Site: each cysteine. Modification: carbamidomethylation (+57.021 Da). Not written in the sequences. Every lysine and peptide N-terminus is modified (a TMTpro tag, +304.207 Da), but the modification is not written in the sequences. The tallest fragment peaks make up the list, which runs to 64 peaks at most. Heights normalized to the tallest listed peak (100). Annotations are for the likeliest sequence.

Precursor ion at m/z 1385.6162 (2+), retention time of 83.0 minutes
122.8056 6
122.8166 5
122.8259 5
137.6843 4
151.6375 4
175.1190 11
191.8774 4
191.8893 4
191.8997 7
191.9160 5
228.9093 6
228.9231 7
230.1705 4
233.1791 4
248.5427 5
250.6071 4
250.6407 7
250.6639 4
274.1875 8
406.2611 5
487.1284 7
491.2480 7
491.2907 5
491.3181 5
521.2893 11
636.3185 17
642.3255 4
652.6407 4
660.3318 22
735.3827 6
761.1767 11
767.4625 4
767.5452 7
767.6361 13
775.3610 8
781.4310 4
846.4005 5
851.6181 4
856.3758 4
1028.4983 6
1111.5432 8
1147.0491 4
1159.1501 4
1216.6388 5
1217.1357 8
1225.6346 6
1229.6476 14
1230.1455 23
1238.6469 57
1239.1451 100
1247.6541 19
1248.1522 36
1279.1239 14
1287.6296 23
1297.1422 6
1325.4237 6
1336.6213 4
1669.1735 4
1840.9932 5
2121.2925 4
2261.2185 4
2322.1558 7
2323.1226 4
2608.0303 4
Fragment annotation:
| m/z | ion |
|---|---|
| 175.1190 | y_1 |
| 274.1875 | y_2 |
| 660.3318 | y_5 |
| 775.3610 | y_6 |
| 846.4005 | y_7 |
| 406.2611 | b_1 |
| 521.2893 | b_2 |
| 636.3185 | b_3 |
| 735.3827 | b_4 |
| 642.3255 | y_5-H2O |
| 1028.4983 | y_9-H3PO4 |
| 1336.6213 | parent-H3PO4++ |
Peptide candidates:
1) TDDVS(ph)EKT(ph)S(ph)LADQEEVR - 98%
Modifications: phosphorylation on S5, phosphorylation on T8 and phosphorylation on S9
Elemental formula: C93[13C]14H181N24[15N]4O50P3
Error: +4.8 ppm
Explained intensity: 17%
Backbone bonds with an ion: 9 of 16
From protein: Phospholipid-transporting ATPase IA (Atp8a1, P70704)
Protein's organism: Mus musculus
Measured neutral mass: 2769.218 Da
Stretches of unproven order: S5-L10, Q13-E15

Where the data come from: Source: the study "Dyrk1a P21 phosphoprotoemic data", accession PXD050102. The sample derives from Mus musculus. The digest was prepared with trypsin. These are HCD spectra acquired on Orbitrap Fusion.